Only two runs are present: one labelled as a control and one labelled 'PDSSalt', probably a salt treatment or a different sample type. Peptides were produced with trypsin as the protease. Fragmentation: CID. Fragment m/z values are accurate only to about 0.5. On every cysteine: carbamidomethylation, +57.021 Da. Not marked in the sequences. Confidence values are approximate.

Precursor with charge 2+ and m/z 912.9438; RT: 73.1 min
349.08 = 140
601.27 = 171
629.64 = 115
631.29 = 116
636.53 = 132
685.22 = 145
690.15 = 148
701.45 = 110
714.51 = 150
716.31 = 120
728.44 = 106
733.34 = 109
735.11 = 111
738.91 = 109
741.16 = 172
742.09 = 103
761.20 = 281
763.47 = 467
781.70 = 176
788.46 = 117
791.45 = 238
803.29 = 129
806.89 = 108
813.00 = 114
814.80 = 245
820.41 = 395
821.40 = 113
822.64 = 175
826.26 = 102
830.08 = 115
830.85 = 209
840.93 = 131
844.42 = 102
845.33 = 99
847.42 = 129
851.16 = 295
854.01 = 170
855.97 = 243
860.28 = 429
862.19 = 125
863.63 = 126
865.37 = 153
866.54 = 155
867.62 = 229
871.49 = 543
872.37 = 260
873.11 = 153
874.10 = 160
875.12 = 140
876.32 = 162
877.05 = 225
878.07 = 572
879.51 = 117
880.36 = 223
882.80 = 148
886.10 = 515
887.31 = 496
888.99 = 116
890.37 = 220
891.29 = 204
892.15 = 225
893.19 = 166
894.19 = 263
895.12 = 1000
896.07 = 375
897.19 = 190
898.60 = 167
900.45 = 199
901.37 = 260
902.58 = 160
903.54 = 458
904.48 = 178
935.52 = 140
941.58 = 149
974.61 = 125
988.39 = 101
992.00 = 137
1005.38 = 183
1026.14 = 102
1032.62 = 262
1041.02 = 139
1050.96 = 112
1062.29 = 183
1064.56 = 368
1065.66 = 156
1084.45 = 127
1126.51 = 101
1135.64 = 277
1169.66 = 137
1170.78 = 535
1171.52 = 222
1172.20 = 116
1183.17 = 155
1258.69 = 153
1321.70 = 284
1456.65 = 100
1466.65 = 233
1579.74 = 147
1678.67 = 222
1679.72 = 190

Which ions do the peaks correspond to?
690.15 [b5], 733.34 [a6], 761.20 [b6], 763.47 [y7], 820.41 [y8], 821.40 [y8 isotope], 890.37 [b7], 903.54 [p-H2O²⁺], 935.52 [y9], 1005.38 [b8], 1062.29 [b9], 1064.56 [y10], 1065.66 [y10 isotope], 1135.64 [y11], 1321.70 [y12], 1466.65 [b13], 1579.74 [b14], 1678.67 [b15], 1679.72 [b15 isotope]

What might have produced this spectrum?
- DEMQWAEDGPPPLLVK (confidence 99%)

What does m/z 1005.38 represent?
The peak at m/z 1005.38 is the ion b8, which here means the first 8 residues (DEMQWAED), charge 1+.

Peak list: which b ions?
b5, b6, b7, b8, b9, b13, b14 and b15.